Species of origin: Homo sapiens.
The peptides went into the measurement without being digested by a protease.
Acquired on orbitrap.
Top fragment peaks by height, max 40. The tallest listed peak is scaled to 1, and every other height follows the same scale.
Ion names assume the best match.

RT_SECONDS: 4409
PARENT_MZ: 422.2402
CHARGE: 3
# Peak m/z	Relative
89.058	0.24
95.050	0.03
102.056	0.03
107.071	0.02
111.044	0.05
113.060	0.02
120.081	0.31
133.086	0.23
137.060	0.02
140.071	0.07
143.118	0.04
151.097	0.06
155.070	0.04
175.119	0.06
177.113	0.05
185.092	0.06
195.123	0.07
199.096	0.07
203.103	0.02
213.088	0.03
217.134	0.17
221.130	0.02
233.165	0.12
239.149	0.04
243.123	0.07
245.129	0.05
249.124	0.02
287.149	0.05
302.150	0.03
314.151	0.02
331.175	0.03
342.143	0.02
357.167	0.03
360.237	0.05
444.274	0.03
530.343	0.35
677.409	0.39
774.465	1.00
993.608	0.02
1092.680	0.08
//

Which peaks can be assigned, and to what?
175.119 -> y1; 360.237 -> y3; 530.343 -> y5; 677.409 -> y6; 774.465 -> y7; 444.274 -> y8^2; 213.088 -> b2-H2O; 102.056 -> a1; 203.103 -> a2; 217.134 -> internal-PF-CO; 221.130 -> internal-TF-CO; 245.129 -> internal-PF; 249.124 -> internal-TF; 302.150 -> internal-PFG; 120.081 -> F immonium

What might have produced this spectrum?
{"ETFIPFGIGKR": "99%"}

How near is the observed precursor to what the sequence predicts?
Theoretical m/z = 422.2398, thus error = +1.0 ppm.

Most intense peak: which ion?
The identity of the m/z 774.465 peak is y7: the last 7 residues (PFGIGKR), charge 1+.

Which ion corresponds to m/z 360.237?
It is y3 at m/z 360.237: the last 3 residues (GKR), charge 1+.

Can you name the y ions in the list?
y1, y3, y5, y6, y7 and y8.